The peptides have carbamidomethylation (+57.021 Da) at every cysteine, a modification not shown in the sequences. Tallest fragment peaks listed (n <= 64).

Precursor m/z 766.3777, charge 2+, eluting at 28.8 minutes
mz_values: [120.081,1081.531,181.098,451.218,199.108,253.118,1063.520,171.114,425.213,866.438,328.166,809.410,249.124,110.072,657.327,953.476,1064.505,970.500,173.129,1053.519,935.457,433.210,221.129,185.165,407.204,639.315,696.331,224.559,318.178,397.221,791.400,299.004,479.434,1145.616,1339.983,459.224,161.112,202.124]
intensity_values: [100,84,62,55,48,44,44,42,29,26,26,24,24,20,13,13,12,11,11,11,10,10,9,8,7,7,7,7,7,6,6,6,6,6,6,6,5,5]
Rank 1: SLSHPSSLGSQPTFS (prob. 99%)
Modifications: none; Precursor error: +6.1 ppm; Bonds covered: 7 of 14; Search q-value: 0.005; Neutral mass: 1530.741 Da
Fragment assignments: 110.072 [imm. H] | 120.081 [imm. F] | 171.114 [int LG] | 173.129 [a2] | 181.098 [int PT-18] | 199.108 [int PT] | 221.129 [int TF-28] | 249.124 [int TF] | 253.118 [y2] | 397.221 [a4] | 407.204 [b4-18] | 425.213 [b4] | 433.210 [y4-18] | 451.218 [y4] | 696.331 [b7] | 791.400 [b8-18] | 809.410 [b8] | 866.438 [b9] | 935.457 [b10-18] | 953.476 [b10] | 1063.520 [b11-18] | 1064.505 [b11-17] | 1081.531 [b11]

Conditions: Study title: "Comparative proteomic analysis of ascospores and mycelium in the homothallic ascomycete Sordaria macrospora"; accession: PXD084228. The specimen is from Sordaria macrospora. Conditions of this sample: genotype: wild type; medium: SWG medium. The protease here was trypsin. Acquisition details: instrument Q Exactive HF, fragmentation HCD.